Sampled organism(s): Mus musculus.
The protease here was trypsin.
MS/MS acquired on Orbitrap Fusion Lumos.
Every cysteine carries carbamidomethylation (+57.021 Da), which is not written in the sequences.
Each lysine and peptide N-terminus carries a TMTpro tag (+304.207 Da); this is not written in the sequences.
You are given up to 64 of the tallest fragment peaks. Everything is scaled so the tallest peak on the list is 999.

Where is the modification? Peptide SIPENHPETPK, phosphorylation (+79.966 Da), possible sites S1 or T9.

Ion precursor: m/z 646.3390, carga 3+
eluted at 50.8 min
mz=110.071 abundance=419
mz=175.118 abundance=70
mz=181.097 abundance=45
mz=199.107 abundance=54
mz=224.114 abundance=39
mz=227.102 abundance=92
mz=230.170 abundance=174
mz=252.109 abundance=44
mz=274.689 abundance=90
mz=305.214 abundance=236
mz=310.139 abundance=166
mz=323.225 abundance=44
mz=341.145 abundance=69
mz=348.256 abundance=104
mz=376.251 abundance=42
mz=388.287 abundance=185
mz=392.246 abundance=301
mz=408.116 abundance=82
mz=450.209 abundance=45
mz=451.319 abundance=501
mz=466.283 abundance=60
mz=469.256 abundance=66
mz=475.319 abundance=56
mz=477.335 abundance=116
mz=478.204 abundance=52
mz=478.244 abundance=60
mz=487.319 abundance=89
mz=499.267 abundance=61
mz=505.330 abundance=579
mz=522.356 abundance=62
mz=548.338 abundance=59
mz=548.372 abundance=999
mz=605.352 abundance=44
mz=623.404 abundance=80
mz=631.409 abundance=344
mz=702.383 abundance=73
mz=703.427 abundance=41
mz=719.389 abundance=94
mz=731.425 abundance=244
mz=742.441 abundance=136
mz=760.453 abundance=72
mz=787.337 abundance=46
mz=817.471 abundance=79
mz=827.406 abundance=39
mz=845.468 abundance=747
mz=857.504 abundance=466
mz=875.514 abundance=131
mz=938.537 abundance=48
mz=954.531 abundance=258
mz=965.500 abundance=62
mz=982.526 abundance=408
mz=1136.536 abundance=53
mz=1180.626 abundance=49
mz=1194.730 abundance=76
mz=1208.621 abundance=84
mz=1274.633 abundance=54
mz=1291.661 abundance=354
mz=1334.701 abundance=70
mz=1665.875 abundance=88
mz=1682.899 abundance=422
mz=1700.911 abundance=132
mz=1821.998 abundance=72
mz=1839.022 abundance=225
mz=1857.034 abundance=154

Ion evidence (b(2) at 505.330, b(5) at 845.468 and b(6) at 982.526) fits T9, not S1. site: T9 | peptide: SIPENHPET[Phospho]PK.

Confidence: 99%
Peak assignments:
  110.071 H immonium
  199.107 internal PE-CO
  224.114 internal NH-CO
  227.102 internal PE
  252.109 internal NH
  274.689 y(2)²⁺
  305.214 cleaved tag
  341.145 internal PEN
  392.246 b(1)
  408.116 internal PET[Phospho]
  451.319 y(1)
  477.335 a(2)
  478.204 internal PENH
  478.244 y(5)²⁺
  487.319 b(2)-H2O
  505.330 b(2)
  548.372 y(2)
  631.409 y(3)-H3PO4
  703.427 a(4)
  731.425 b(4)
  760.453 y(4)-H3PO4
  817.471 a(5)
  845.468 b(5)
  857.504 y(5)-H3PO4
  954.531 a(6)
  965.500 b(6)-NH3
  982.526 b(6)
  1180.626 a(8)
  1208.621 b(8)
  1291.661 b(9)-H3PO4
  1334.701 y(9)-H3PO4